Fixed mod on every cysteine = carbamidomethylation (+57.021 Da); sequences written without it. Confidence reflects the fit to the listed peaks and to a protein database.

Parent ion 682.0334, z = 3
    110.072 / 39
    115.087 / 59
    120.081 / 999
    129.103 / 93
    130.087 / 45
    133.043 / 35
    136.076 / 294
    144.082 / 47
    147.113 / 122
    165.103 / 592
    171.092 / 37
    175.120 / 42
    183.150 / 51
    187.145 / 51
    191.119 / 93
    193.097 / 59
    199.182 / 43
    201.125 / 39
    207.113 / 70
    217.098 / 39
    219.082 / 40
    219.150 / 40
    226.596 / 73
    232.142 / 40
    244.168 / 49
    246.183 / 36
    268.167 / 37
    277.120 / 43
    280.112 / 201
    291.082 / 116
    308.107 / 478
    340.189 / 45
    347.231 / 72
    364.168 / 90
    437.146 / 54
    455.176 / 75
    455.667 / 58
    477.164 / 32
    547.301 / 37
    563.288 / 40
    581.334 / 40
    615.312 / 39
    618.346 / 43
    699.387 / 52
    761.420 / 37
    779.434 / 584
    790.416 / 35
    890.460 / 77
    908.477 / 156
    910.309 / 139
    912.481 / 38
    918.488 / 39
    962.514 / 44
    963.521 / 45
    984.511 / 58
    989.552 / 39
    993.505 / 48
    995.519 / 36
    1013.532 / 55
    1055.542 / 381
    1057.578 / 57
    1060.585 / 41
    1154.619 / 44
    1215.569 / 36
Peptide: LIVRDDAETIQQVEGMVK (strong, 90%)
Molecular formula: C87H150N24O30S; Error: +5.5 ppm; Share of listed intensity explained: 8%; Bonds covered: 6 of 17; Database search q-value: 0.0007
Ion assignments: 129.103 -> y_1-H2O, 130.087 -> y_1-NH3, 147.113 -> y_1, 199.182 -> a_2, 246.183 -> y_2, 563.288 -> y_5, 790.416 -> y_7, 912.481 -> b_8, 995.519 -> b_9-H2O, 1013.532 -> b_9
Likely also present: FCFEPTSFTVK (2+), giving 308.107 -> b_2, 347.231 -> y_3, 455.176 -> b_3, 581.334 -> y_5, 779.434 -> y_7, 908.477 -> y_8, 1055.542 -> y_9, 1215.569 -> y_10

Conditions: Sampled organism(s): Arabidopsis thaliana. Thylakoid proteins reduced (TCEP), alkylated (iodoacetamide), trypsin in-solution digest, C18 desalting; nano-LC (Ultimate 3000, PepMap C18) on Orbitrap Exploris 240 with a long acetonitrile gradient; 15N metabolic labelling for turnover. Sample details: strain: Col-0; genotype: wild type; treatment: 15N metabolic labelling. Proteolytic enzyme: trypsin. Spectra were acquired by HCD fragmentation; the instrument was Orbitrap Exploris 240.